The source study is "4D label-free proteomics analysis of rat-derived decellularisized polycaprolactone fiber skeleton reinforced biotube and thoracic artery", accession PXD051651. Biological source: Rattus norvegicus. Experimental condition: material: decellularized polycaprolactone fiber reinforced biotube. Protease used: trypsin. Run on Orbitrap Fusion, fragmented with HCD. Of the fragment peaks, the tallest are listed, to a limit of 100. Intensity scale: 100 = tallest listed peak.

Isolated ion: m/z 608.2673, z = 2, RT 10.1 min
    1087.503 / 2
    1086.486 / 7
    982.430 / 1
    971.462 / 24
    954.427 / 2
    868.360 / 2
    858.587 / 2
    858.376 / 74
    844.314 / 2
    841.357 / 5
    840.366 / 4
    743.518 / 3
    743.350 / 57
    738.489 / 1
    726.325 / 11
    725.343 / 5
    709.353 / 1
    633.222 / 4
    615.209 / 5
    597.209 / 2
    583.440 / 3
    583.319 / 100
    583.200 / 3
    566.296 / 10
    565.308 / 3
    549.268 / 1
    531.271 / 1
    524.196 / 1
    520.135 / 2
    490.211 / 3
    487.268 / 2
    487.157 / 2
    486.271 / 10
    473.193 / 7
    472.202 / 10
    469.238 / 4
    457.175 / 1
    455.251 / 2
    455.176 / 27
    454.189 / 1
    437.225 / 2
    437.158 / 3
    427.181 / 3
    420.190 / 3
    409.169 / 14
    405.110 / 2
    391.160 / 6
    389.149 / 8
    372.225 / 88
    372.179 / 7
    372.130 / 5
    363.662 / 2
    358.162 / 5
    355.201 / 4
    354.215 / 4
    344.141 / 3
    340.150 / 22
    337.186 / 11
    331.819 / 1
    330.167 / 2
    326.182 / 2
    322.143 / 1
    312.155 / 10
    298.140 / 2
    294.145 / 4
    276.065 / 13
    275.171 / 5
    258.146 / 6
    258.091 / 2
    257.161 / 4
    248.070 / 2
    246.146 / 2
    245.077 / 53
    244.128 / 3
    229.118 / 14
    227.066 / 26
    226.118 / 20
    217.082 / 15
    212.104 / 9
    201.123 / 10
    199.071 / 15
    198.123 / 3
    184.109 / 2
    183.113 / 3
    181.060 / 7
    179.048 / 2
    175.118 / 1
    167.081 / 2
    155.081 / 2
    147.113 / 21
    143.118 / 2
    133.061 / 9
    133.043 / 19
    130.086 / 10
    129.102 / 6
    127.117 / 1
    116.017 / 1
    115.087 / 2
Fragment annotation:
147.113,y1 +K
275.171,y2 +Q
372.225,y3 +P
486.271,y4 +N
583.319,y5 +P
743.350,y6 +C(cam)
372.179,y6++
858.376,y7 +D
971.462,y8 +L
1086.486,y9 +D
245.077,b2 +ED
358.162,b3 +L
633.222,b5 +DC(cam)
844.314,b7 +PN
129.102,y1-H2O
130.086,y1-NH3
257.161,y2-H2O
258.146,y2-NH3
354.215,y3-H2O
355.201,y3-NH3
469.238,y4-NH3
566.296,y5-NH3
726.325,y6-NH3
363.662,y6-NH3++
840.366,y7-H2O
841.357,y7-NH3
954.427,y8-NH3
227.066,b2-H2O
340.150,b3-H2O
455.176,b4-H2O
615.209,b5-H2O
217.082,a2
330.167,a3
184.109,internal PN-CO
198.123,internal PQ-CO
201.123,internal DL-CO
212.104,internal PN
226.118,internal PQ
229.118,internal DL
248.070,internal DC(cam)-CO
258.091,internal C(cam)P
276.065,internal DC(cam)
389.149,internal LDC(cam)
487.157,internal DC(cam)PN
133.043,imm C(cam)
Candidate: EDLDC(cam)PNPQK (prob. 0.99)
Modified residues: carbamidomethylation on C5
Monoisotopic mass: 1214.5238 Da
Mass error: -3.0 ppm
Matched intensity: 80%
Cleavages seen: 9 of 9
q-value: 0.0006
From protein: Collagen alpha-1(I) chain (Col1a1, P02454)
Organism: Rattus norvegicus
Precursor neutral mass: 1214.520 Da